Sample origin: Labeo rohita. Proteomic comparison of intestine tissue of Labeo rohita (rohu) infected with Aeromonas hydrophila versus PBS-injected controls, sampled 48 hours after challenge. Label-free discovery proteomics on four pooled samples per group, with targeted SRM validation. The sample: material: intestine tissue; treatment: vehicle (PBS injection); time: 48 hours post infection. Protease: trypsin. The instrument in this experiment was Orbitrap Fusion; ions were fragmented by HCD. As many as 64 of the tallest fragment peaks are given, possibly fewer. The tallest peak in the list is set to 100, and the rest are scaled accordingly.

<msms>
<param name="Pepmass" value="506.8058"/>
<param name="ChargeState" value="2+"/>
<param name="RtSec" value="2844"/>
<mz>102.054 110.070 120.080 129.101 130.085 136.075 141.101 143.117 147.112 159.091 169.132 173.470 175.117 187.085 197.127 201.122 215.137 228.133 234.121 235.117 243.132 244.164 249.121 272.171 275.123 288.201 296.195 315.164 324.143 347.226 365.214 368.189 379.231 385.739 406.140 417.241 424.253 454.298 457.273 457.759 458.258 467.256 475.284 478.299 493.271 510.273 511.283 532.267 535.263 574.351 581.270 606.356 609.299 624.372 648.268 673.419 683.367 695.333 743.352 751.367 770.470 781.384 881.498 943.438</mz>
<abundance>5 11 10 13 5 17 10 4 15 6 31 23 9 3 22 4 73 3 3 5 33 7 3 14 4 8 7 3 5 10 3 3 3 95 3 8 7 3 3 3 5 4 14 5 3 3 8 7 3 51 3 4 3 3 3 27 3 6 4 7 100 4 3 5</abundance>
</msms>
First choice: LEPVVQSLK
How sure: 99%
Modifications: none; Molecular formula: C46H81N11O14; Calculated mass: 1011.5964 Da; Precursor mass error: +0.6 ppm; Share of listed intensity explained: 69%; Backbone bonds with an ion: 6 of 8; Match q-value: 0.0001; Precursor neutral mass: 1011.597 Da
Annotation: 102.054 = imm E | 129.101 = y1-H2O | 130.085 = y1-NH3 | 147.112 = y1 | 169.132 = internal PV-CO | 197.127 = internal PV | 201.122 = internal SL | 215.137 = a2 | 228.133 = internal VQ | 243.132 = b2 | 296.195 = internal PVV | 315.164 = internal VQS | 347.226 = y3 | 385.739 = y7++ | 424.253 = internal PVVQ | 457.273 = y4-H2O | 458.258 = y4-NH3 | 475.284 = y4 | 511.283 = internal PVVQS | 574.351 = y5 | 673.419 = y6 | 770.470 = y7 | 881.498 = y8-H2O